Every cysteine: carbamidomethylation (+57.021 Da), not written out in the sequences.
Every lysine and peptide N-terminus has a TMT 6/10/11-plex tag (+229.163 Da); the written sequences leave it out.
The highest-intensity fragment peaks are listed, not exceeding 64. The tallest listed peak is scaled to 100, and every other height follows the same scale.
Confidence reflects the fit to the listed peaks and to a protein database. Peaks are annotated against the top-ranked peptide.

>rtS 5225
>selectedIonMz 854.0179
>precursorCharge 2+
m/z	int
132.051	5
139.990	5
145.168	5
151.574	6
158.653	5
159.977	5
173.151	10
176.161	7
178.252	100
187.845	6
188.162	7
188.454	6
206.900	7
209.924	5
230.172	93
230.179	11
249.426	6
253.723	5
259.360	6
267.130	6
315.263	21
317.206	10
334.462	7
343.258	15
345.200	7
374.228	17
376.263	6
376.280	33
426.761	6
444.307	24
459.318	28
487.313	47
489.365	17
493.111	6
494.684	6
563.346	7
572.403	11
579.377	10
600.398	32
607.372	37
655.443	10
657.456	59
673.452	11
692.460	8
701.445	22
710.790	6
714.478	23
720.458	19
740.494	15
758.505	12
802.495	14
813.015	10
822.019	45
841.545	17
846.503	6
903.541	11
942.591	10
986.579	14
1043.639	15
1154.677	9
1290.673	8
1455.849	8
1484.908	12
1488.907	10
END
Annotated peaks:
- y1, 376.280
- y2, 489.365
- y4, 657.456
- b1, 317.206
- b2, 374.228
- b3, 487.313
- b4, 600.398
- b5, 701.445
- b6, 802.495
- b7, 903.541
- y5-CH4SO, 740.494
- y6-CH4SO, 841.545
- y7-CH4SO, 942.591
- y8-CH4SO, 1043.639
- b8-CH4SO, 986.579
- b10-CH4SO, 1154.677
- a3, 459.318
- a4, 572.403
- a5, 673.452
- precursor-CH4SO++, 822.019
- whole tag, 230.172
Ranked matches:
1) SGLLTTTM(ox)PALK	probable, 95%
Mods: oxidation on M8
Chemical formula: C70[13C]8H137N15[15N]2O22S
Share of listed intensity explained: 52%
Bonds covered: 10 of 11
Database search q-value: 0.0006
Measured neutral mass: 1706.021 Da

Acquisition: The sample derives from Desulfitobacterium hafniense DCB-2. Recorded for this sample: strain: DCB-2; material: cells; extract: OFF-Gel peptide fraction; fraction: 12. Proteins were cut into peptides with trypsin. Instrument: Orbitrap Fusion Lumos, HCD.